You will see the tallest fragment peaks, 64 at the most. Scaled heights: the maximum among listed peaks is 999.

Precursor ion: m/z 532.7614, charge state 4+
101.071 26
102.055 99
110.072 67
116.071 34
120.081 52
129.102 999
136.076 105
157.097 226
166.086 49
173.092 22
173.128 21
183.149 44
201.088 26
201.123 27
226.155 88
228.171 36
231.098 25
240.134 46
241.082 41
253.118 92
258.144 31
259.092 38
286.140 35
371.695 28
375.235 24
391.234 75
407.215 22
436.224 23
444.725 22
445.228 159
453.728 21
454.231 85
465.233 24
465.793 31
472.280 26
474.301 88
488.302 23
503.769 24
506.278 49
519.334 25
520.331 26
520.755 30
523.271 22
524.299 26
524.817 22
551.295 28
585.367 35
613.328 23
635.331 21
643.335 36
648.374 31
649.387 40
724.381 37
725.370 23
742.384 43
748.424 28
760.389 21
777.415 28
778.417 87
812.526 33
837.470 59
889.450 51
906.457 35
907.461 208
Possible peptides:
1. KRQAEEAEEQANTHMSRL: high
PTMs: none; Precursor mass error: +1.8 ppm; Backbone bonds with an ion: 6 of 17; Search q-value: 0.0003; Observed mass: 2127.016 Da
Labelled peaks: 101.07 is Q immonium | 102.06 is E immonium | 110.07 is H immonium | 371.70 is b6^2 | 375.24 is y3 | 407.22 is b7^2 | 465.23 is y8^2 | 506.28 is y4 | 520.76 is y9-17^2 | 643.34 is y5 | 724.38 is b6-18 | 742.38 is b6

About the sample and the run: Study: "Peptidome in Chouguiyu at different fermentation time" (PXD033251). The sample comes from Siniperca chuatsi. Recorded for this sample: material: fermented fish (Chouguiyu); treatment: spontaneous fermentation; time: 8 days fermentation; extract: peptide extract (0.01 M HCl, ethanol deproteinised). Was there a digestion step? No, the peptides were measured without protease treatment. Run on Q Exactive HF, fragmented with HCD.